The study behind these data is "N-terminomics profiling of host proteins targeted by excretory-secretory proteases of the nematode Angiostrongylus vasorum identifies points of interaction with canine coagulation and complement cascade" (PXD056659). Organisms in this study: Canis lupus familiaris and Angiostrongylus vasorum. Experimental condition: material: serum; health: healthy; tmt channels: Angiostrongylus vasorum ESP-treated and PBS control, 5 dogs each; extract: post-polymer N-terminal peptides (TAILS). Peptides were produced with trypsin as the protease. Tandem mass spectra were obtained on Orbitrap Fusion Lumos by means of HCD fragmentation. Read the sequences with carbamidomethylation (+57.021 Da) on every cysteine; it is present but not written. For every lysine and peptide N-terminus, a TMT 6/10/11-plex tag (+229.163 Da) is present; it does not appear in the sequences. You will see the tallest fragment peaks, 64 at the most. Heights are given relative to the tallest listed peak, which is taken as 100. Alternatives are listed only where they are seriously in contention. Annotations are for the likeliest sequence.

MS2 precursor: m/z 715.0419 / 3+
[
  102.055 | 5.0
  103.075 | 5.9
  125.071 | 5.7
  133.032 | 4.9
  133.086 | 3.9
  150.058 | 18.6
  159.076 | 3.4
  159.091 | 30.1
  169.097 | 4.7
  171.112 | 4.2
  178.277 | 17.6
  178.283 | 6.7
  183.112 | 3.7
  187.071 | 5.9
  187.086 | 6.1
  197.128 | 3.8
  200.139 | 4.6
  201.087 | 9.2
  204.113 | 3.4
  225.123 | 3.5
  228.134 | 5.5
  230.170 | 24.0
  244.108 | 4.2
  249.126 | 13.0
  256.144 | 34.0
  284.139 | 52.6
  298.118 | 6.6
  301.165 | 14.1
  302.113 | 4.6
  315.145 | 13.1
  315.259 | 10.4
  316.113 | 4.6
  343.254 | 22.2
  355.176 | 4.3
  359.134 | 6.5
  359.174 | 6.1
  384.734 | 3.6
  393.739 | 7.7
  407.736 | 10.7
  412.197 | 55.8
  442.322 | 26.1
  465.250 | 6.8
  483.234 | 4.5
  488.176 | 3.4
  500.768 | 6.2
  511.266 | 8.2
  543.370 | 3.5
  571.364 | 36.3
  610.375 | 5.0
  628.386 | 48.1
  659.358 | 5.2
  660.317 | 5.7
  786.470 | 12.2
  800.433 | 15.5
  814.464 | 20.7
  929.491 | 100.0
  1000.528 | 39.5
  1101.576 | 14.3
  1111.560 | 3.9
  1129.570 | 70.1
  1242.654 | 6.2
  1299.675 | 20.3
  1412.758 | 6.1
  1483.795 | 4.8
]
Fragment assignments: 150.058 y1 +M, 249.126 y2 +V, 660.317 y5 +PWQ, 343.254 b1 +I, 442.322 b2 +V, 571.364 b3 +E, 628.386 b4 +G, 814.464 b5 +W, 929.491 b6 +D, 1000.528 b7 +A, 1129.570 b8 +E, 1242.654 b9 +I, 1299.675 b10 +G, 1412.758 b11 +L, 1483.795 b12 +A, 359.174 y3-18, 610.375 b4-18, 1111.560 b8-18, 315.259 a1, 543.370 a3, 786.470 a5, 1101.576 a8, 159.076 int EG-28, 169.097 int AP, 171.112 int IG, 187.071 int EG, 200.139 int QV-28, 201.087 int AE, 228.134 int QV, 244.108 int GW, 256.144 int PW-28, 284.139 int PW, 302.113 int WD, 315.145 int WQ, 316.113 int DAE, 355.176 int APW, 359.134 int GWD, 412.197 int PWQ, 483.234 int APWQ, 488.176 int EGWD, 511.266 int PWQV, 102.055 imm(E), 159.091 imm(W), 230.170 cleaved tag
Proposed sequence: IVEGWDAEIGLAPWQVM - 99%
Modified residues: only the fixed ones
Elemental formula: C97[13C]4H152N21[15N]O27S
Mass error: +0.8 ppm
Protein match: Prothrombin (F2, A0A8C0SEK6)
Residues: 363-379
Precursor neutral mass: 2142.104 Da
Specificity: one end was not made by the enzyme
Order taken from the database: P13-Q15